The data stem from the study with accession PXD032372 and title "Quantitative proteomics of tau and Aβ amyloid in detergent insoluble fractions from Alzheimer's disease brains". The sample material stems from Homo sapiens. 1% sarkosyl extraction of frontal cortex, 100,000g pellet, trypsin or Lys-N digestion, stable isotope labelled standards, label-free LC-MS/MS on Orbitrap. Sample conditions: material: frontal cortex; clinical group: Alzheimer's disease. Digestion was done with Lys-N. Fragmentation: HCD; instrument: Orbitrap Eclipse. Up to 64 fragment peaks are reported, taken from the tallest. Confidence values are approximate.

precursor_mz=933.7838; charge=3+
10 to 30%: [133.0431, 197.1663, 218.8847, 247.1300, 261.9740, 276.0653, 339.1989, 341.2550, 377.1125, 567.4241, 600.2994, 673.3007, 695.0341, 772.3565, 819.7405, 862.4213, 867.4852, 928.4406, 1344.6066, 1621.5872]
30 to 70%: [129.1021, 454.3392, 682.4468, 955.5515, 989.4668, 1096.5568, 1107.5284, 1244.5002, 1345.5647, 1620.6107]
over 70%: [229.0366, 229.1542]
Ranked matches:
1. KLNFNGEGEPEELM(+15.99)VDNWRPAQPL - 60%
Fragment matches:
y2+: 229.1542
y7+: 867.4852
y9+: 1096.5568
b9+: 989.4668
b12+: 1344.6066
b3-NH3+: 339.1989